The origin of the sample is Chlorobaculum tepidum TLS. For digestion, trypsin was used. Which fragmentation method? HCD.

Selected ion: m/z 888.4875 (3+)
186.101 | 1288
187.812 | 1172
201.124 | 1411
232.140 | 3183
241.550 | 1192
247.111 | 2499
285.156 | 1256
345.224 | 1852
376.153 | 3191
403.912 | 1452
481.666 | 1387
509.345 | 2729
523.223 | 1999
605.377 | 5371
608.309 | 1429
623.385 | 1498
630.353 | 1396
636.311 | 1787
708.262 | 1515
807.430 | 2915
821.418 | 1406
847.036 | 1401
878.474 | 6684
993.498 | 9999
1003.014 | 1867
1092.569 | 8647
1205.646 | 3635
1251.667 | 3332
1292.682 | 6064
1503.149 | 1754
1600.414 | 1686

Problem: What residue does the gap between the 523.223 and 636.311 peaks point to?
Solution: Spacing 113.088 -> leucine or isoleucine (L/I), residue mass 113.084.

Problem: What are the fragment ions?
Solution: y2 at 232.140, y3 at 345.224, y5 at 605.377, y7 at 807.430, y8 at 878.474, y9 at 993.498, y10 at 1092.569, y11 at 1205.646, y12 at 1292.682, b2 at 247.111, b3 at 376.153, b4 at 523.223, b5 at 636.311, a5 at 608.309, internal-IS at 201.124, internal-GLN at 285.156

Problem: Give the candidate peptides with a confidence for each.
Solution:
* VM(+15.99)EFLKPLGLNISLVDASDLFLGR - almost certain, 99%

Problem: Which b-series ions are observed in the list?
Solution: b2, b3, b4 and b5.